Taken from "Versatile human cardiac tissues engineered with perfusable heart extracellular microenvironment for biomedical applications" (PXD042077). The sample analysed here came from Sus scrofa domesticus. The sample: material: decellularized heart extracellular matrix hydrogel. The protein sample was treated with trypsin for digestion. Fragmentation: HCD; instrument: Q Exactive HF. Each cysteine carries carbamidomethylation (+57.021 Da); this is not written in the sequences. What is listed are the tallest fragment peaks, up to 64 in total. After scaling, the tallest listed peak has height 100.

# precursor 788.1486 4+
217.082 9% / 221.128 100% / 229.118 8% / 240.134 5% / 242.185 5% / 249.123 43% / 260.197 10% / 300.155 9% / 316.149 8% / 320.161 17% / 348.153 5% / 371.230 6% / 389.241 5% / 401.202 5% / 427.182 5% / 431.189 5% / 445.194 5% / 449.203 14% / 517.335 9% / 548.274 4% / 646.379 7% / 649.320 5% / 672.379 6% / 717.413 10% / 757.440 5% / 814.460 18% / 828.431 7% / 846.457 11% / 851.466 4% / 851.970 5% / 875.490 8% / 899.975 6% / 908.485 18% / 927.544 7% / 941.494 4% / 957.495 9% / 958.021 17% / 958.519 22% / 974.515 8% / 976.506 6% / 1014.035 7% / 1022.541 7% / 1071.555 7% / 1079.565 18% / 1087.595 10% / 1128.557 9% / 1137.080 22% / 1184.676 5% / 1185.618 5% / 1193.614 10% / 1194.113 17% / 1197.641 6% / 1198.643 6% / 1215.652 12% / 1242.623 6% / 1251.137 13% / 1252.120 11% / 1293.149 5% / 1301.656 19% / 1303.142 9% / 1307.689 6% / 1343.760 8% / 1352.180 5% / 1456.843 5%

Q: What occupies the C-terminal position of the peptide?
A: The residue is lysine (K).

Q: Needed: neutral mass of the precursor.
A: It comes to 3148.565 Da, via (m/z − 1.00728) × 4.

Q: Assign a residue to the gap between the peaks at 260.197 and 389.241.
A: The difference is 129.044, which corresponds to glutamate (E), residue mass 129.043.

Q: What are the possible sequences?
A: TFAEVTDLDNEVNNMLKQLQEAEKELK
P(correct): 99%
Also possible: n/a

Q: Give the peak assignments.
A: internal TD (217.08) | a2 (221.13) | y2-H2O (242.19) | b2 (249.12) | y2 (260.20) | internal AEV (300.16) | internal VTD (316.15) | b3 (320.16) | internal FAE (348.15) | y3-H2O (371.23) | y3 (389.24) | internal AEVT (401.20) | b4-H2O (431.19) | internal EVTD (445.19) | b4 (449.20) | y4 (517.34) | b5 (548.27) | y5 (646.38) | b6 (649.32) | y11++ (672.38) | y6 (717.41) | y7 (846.46) | y14++ (851.47) | y14++ M+1 (851.97) | y15-NH3++ (899.98) | y15++ (908.49) | y8-NH3 (957.50) | y16++ (958.02) | y16++ M+1 (958.52) | y8 (974.52) | y17-NH3++ (1014.04) | y17++ (1022.54) | y18++ (1079.57) | y9 (1087.60) | y19-NH3++ (1128.56) | y19++ (1137.08) | y20++ (1193.61) | y20++ M+1 (1194.11) | y10-H2O (1197.64) | y10-NH3 (1198.64) | y10 (1215.65) | y21-NH3++ (1242.62) | y21++ (1251.14) | y22-NH3++ (1293.15) | y22++ (1301.66) | y11 (1343.76) | y12 (1456.84)
Likely also present: DLYSGLIGPLIVCR/2 at m/z 788.43, with b2 (229.12) | y6 (757.44) | y7 (814.46) | y8 (927.54) | y11 (1184.68)